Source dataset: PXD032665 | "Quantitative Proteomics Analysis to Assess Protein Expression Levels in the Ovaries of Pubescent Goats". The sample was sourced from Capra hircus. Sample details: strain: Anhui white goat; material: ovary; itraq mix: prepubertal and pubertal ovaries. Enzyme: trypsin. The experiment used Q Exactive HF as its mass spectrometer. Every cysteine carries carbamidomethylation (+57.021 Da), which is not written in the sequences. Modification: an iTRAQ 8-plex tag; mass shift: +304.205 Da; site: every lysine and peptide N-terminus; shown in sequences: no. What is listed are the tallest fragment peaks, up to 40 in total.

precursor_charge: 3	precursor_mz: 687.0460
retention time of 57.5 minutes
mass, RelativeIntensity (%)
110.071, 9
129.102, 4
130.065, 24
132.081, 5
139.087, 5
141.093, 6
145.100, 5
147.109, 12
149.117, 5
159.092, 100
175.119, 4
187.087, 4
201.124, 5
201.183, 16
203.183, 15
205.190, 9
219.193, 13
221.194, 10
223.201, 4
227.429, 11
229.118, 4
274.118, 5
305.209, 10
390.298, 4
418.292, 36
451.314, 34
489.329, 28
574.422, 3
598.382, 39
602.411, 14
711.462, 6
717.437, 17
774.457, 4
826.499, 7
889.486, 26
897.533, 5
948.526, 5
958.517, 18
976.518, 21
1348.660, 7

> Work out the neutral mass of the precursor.
The expression (m/z − 1.00728) × 3 evaluates to 2058.116 Da.

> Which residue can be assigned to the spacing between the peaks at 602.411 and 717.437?
Difference 115.026, in line with aspartate (D) (residue mass 115.027).

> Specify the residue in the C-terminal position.
Residue: lysine (K).

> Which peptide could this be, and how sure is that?
LALDGDSWADIFK, near certain, 99%

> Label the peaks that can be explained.
159.092 = imm(W) | 229.118 = internal LD | 274.118 = internal SW | 305.209 = intact tag | 390.298 = a1 | 418.292 = b1 | 451.314 = y1 | 489.329 = b2 | 574.422 = a3 | 598.382 = y2 | 602.411 = b3 | 711.462 = y3 | 717.437 = b4 | 774.457 = b5 | 826.499 = y4 | 889.486 = b6 | 897.533 = y5 | 948.526 = a7 | 958.517 = b7-H2O | 976.518 = b7 | 1348.660 = b10